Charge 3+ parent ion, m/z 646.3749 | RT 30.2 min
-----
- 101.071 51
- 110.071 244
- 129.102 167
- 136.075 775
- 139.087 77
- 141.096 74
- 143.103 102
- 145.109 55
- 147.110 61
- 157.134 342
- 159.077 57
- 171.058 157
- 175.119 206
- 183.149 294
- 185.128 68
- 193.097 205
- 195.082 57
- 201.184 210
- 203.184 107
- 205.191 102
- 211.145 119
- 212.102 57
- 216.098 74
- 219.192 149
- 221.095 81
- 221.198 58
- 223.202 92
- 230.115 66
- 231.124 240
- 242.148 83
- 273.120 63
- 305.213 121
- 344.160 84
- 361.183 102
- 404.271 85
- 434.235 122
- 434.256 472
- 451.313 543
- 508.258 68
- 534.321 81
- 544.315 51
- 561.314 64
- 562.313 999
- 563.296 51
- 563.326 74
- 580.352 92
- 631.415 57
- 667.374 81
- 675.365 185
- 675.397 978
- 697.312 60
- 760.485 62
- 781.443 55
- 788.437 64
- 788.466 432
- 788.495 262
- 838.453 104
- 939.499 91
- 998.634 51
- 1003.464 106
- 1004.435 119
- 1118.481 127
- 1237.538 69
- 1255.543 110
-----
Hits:
* [+304.2054]-EQLLPITGNSEK[+304.2054] | secure, 99%
Modified residues: an iTRAQ 8-plex tag on the N-terminus and an iTRAQ 8-plex tag on K12 | Molecular formula: C71[13C]14H145N21[15N]2O27 | Mass error: -3.2 ppm | Intensity explained: 39% | Backbone bonds with an ion: 9 of 11 | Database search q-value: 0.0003 | From protein: VWFA domain-containing protein (COL6A6, A0ABI7ZNB0) | Organism: Felis catus | Order not fixed by the main ion series: P5-I6, N9-S10
Annotated peaks: 451.313: y1, 580.352: y2, 781.443: y4, 838.453: y5, 939.499: y6, 434.256: b1, 562.313: b2, 675.397: b3, 788.495: b4, 998.634: b6, 563.326: y2-NH3, 534.321: a2, 760.485: a4, 273.120: TGN internal, 101.071: imm Q, 305.213: cleaved tag

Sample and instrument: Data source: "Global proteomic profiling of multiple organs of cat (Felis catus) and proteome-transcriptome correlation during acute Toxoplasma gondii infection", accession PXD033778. Organism: Felis catus. Sample conditions: time: 7 days post-infection. The peptides result from digestion with trypsin. Acquisition instrument: TripleTOF 5600.